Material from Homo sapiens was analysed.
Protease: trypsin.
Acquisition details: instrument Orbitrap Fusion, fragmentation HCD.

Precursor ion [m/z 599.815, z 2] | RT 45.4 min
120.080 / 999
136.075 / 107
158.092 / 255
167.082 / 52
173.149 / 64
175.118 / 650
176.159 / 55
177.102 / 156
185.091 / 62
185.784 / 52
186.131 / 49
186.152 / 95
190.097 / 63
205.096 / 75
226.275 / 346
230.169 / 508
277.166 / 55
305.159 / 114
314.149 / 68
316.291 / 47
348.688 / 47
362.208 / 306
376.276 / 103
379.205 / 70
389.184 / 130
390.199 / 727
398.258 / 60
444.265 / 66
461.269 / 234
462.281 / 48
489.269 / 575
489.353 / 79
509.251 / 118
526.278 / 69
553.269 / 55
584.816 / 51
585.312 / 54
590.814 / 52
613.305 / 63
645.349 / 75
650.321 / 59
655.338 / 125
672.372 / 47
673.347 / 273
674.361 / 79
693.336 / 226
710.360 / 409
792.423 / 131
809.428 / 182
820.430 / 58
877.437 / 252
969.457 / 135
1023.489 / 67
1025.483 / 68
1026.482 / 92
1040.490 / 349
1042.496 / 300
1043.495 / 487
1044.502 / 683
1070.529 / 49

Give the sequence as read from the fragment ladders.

The precursor sits at m/z 599.815 with charge 2+, so the neutral mass is 1197.615 Da.

y series from the C-terminal end, starting value H2O + H+ (19.018):
y1 175.118: +156.100 = R
y3 379.205: +204.087 = a gap (could be F + G, in either order)
y4 526.278: +147.073 = F
y5 613.305: +87.027 = S
y6 710.360: +97.055 = P
y7 809.428: +99.068 = V
Intact peptide (MH+) less the final y ion: 389.19 = C(+57.02) with the terminal +229.16

Series: b; read from: N-terminus; start: a proton (1.007):
b1 390.199: +389.192 = C(+57.02) with the terminal +229.16
b2 489.269: +99.070 = V
b4 673.347: +184.078 = a gap (could be P + S, in either order)
b5 820.430: +147.083 = F
b6 877.437: +57.007 = G
Step from the final b ion to the whole peptide (MH+ - H2O): 303.18 = a gap (could be F + R, in either order)

The complement of y 175.118 lies 147.08 from b 877.437: F

Assigned peptide [TMT6plex]-C[Carbamidomethyl]VPSFGFR, theoretical mass 1197.617 Da.

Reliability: 0.99
Fragment annotation:
y1 175.118
y3 379.205
y4 526.278
y5 613.305
y6 710.360
y7 809.428
b1 390.199
b2 489.269
b4 673.347
b5 820.430
b6 877.437
y1-NH3 158.092
y2-NH3 305.159
y4-NH3 509.251
y6-NH3 693.336
b4-H2O 655.338
a1 362.208
a2 461.269
a5 792.423
precursor-H2O++ 590.814
int. PS-H2O 167.082
int. FG-CO 177.102
int. PS 185.091
int. FG 205.096
immonium F 120.080
cleaved tag 230.169